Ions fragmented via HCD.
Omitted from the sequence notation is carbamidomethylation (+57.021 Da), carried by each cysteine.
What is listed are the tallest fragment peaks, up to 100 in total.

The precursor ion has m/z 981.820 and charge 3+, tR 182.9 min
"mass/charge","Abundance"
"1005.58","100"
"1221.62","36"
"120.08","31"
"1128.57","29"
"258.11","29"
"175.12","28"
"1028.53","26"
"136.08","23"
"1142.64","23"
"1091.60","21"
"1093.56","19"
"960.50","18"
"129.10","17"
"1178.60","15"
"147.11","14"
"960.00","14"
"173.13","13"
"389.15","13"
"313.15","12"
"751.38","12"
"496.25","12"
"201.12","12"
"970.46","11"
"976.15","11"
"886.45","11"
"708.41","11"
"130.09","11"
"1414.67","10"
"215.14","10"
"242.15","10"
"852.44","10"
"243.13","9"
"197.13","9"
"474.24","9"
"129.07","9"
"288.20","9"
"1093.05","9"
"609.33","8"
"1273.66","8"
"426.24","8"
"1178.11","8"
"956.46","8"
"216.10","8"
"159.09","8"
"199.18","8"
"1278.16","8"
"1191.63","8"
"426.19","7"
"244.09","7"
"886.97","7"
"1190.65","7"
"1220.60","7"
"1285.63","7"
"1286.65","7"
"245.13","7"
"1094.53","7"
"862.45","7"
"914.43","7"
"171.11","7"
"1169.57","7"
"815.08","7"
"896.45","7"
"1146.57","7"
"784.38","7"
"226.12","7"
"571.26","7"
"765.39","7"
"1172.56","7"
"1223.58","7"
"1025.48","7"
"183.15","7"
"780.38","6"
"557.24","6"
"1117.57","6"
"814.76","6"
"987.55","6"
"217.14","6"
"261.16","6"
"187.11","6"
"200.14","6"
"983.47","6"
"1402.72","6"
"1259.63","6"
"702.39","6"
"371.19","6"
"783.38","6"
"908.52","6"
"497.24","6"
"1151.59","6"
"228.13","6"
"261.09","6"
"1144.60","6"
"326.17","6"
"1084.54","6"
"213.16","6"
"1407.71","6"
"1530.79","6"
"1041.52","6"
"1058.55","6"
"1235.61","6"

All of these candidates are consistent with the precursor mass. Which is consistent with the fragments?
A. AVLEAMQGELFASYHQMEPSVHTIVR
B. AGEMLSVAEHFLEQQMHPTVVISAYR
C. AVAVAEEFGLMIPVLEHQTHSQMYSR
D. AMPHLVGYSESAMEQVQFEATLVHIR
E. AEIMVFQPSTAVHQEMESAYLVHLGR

Option: B; peptide: AGEMLSVAEHFLEQQMHPTVVISAYR.

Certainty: 0.99
Matched peaks:
  175.12 y1
  496.25 y4
  609.33 y5
  708.41 y6
  908.52 y8
  1005.58 y9
  1142.64 y10
  1273.66 y11
  765.39 y13 2+
  886.45 y15 2+
  960.00 y16 2+
  1028.53 y17 2+
  1093.05 y18 2+
  1128.57 y19 2+
  1178.11 y20 2+
  1221.62 y21 2+
  1278.16 y22 2+
  129.07 b2
  258.11 b3
  389.15 b4
  1025.48 b10
  1172.56 b11
  1285.63 b12
  1414.67 b13
  987.55 y9-H2O
  1084.54 y18-NH3 2+
  1169.57 y20-NH3 2+
  571.26 b6-H2O
  1259.63 b23-NH3 2+
  976.15 parent-NH3 3+
  171.11 internal-VA
  173.13 internal-LS-CO
  187.11 internal-SV
  201.12 internal-LS
  213.16 internal-VI
  215.14 internal-LE-CO
  217.14 internal-ML-CO
  243.13 internal-LE
  245.13 internal-ML
  261.09 internal-EM
  371.19 internal-LEQ
  120.08 F immonium
  136.08 Y immonium
  960.50 y16 2+ 13C